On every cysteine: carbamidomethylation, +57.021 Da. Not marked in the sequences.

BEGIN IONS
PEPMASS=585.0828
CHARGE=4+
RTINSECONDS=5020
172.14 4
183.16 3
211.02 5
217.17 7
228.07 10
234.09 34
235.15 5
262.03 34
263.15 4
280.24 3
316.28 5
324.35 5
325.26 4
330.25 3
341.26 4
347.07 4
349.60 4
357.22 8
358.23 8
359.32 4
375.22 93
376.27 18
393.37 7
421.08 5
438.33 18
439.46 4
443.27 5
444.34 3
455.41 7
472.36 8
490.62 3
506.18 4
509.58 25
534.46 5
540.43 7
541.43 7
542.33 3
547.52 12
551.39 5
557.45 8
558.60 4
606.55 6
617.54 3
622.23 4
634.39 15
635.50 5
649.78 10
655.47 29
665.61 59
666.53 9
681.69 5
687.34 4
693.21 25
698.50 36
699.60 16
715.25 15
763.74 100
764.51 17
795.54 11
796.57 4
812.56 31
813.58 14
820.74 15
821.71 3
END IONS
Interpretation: NFIPLLNPVSQDFVSLLHKR
ID confidence: 99%
PTMs: none | Calculated mass: 2336.3005 Da | Error: +0.7 ppm | Matched intensity: 64% | Backbone bonds with an ion: 7 of 19 | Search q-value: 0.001 | Precursor neutral mass: 2336.302 Da
Interpreted peaks:
y13(2+)	763.74
b3	375.22
y11(2+)	665.61
b6	698.50
a2	234.09
b7	812.56
y17(3+)	655.47
y13(3+)	509.58
b3 13C	376.27
b6 13C	699.60
y14(2+)	820.74
y12(2+)	715.25
b7 13C	813.58
y14(3+)	547.52
b7-NH3	795.54
y5	666.53
b4	472.36
b3-H2O	357.22
b7-NH3 13C	796.57

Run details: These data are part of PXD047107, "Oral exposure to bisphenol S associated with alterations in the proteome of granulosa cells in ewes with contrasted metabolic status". Organism: Ovis aries. Sample conditions: strain: Ile-de-France; material: granulosa cells from preovulatory follicles; fraction: gel band 3. The peptides come from proteins digested with trypsin. The mass spectrometer used for acquisition was LTQ Orbitrap Velos. Fragment tolerance: 0.5 m/z.